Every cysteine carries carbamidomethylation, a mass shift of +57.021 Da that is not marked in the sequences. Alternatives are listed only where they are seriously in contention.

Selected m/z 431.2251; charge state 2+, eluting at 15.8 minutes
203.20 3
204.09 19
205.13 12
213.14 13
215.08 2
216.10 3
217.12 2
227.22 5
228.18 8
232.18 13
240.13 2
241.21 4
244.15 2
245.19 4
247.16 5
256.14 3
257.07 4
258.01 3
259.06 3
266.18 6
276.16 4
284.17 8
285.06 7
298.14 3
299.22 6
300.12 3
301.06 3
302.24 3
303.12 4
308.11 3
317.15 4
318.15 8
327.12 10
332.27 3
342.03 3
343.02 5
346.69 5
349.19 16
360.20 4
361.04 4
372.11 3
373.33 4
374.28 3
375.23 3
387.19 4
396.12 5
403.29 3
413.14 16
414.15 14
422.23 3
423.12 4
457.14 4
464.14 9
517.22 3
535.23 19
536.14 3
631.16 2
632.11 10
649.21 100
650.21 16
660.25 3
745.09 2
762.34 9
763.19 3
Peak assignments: y6 (649.21); y5 (535.23); y6+i (650.21); y3 (349.19); b2 (213.14); b3 (327.12); y4 (464.14); y7 (762.34); a3 (299.22); y7+i (763.19); y5-H2O (517.22); y5+i (536.14); y2-H2O (244.15)
Proposed sequence: VINADSSR
P(correct): 99%
Elemental formula: C34H60N12O14; Calculated mass: 860.4352 Da; Matched intensity: 45%; Protein's organism: Bacillus subtilis; Measured neutral mass: 860.436 Da

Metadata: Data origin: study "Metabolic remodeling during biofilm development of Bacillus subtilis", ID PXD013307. Sample source (organism): Bacillus subtilis subsp. subtilis NCIB 3610 = ATCC 6051 = DSM 10. The sample: strain: NCIB 3610; material: pellicle biofilm cells; time: 32 h. Proteins were cut into peptides with trypsin. The fragmentation method was HCD. The fragment scans are low resolution (about ±0.5 m/z).